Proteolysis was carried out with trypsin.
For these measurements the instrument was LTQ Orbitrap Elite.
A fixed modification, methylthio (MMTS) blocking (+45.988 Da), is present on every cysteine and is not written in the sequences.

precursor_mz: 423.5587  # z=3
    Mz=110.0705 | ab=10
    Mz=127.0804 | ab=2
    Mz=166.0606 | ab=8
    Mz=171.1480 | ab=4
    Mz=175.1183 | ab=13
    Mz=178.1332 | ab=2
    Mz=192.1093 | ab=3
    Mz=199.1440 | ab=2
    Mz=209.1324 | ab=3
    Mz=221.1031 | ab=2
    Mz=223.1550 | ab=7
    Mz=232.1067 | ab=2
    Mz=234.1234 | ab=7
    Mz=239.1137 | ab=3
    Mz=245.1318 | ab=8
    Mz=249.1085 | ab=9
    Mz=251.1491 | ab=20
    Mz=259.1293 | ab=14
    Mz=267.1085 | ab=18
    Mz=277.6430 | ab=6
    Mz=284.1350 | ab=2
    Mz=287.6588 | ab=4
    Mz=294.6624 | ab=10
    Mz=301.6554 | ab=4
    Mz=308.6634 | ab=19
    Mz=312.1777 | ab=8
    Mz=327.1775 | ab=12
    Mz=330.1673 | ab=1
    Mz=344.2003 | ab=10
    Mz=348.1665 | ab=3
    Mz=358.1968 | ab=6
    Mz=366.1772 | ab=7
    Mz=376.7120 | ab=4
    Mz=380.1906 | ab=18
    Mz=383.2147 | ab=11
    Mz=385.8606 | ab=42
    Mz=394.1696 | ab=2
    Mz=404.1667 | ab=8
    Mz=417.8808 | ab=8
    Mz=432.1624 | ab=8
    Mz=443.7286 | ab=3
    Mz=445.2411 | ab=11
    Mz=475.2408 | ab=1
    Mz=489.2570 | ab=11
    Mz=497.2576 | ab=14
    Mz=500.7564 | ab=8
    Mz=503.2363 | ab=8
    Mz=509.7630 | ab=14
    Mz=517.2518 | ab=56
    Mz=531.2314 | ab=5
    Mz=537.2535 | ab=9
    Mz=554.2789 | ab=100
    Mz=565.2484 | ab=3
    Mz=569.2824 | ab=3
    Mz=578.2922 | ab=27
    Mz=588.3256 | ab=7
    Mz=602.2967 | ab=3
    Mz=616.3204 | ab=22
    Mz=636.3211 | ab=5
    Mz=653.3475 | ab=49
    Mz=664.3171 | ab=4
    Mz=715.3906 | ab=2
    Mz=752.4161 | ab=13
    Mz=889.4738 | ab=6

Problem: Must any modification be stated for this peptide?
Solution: No, there is none to report.

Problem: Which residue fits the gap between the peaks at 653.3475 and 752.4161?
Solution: The difference is 99.0686, which corresponds to valine (V), residue mass 99.0684.

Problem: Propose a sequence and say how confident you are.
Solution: LHEHVVGNAHR, probability 99%

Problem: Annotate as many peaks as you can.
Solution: 554.2789 y5, 517.2518 b4, 653.3475 y6, 385.8606 y10^3, 578.2922 y10^2, 616.3204 b5, 251.1491 b2, 308.6634 b5^2, 380.1906 b3, 267.1085 int HE, 259.1293 b4^2, 509.7630 y9^2, 497.2576 y4, 175.1183 y1, 752.4161 y7, 327.1775 y6^2, 489.2570 a4, 445.2411 y8^2, 383.2147 y3, 110.0705 immonium H, 537.2535 y5-NH3, 312.1777 y2, 404.1667 int HEH, 503.2363 int HEHV, 500.7564 y9-H2O^2, 417.8808 precursor-NH3^3, 588.3256 a5, 366.1772 int EHV, 223.1550 a2, 277.6430 y5^2, 358.1968 b6^2, 889.4738 y8, 636.3211 y6-NH3, 171.1480 int VV-CO, 376.7120 y7^2, 239.1137 int HE-CO, 569.2824 y10-H2O^2, 443.7286 b8^2, 192.1093 y3^2, 348.1665 int EHV-H2O, 199.1440 int VV, 715.3906 b6